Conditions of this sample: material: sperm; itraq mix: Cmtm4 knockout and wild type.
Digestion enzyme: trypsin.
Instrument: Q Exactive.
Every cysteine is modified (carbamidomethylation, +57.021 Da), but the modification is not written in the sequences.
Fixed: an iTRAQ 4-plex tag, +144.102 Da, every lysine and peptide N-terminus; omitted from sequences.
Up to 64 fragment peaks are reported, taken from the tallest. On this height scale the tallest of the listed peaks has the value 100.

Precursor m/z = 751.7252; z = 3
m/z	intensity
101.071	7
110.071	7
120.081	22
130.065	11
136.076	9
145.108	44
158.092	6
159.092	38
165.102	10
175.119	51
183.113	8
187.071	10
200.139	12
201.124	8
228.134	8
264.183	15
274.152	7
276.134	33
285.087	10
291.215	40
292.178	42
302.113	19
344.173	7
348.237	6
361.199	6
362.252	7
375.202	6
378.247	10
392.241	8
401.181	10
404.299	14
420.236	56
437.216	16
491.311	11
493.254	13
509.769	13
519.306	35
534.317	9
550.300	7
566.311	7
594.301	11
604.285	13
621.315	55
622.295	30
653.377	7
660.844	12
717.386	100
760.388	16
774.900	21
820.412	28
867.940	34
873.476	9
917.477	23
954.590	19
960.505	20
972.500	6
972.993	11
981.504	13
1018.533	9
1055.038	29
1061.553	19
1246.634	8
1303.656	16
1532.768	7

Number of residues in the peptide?
Residues: 17.

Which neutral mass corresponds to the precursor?
Subtract 1.00728 from the m/z and multiply the result by 3: 2252.154 Da.

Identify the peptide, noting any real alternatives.
FQVWDLGGQTSIRPYWR
Estimated probability: 99%
Not ruled out: n/a

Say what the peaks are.
101.071 is immonium Q, 120.081 is immonium F, 136.076 is immonium Y, 145.108 is intact tag, 158.092 is y1-NH3, 159.092 is immonium W, 175.119 is y1, 183.113 is int(SI-H2O), 200.139 is int(QV-CO), 201.124 is int(SI), 228.134 is int(QV), 264.183 is a1, 292.178 is b1, 302.113 is int(WD), 344.173 is y2-NH3, 361.199 is y2, 392.241 is a2, 401.181 is int(VWD), 420.236 is b2, 491.311 is a3, 519.306 is b3, 604.285 is y4-NH3, 621.315 is y4, 660.844 is y11(2+), 717.386 is y12(2+), 760.388 is y5-NH3, 774.900 is y13(2+), 820.412 is b5, 867.940 is y14(2+), 873.476 is y6-NH3, 917.477 is y15(2+), 960.505 is y7-NH3, 972.500 is b7-H2O, 972.993 is y16-NH3(2+), 981.504 is y16(2+), 1061.553 is y8-NH3, 1246.634 is y10-NH3, 1303.656 is y11-NH3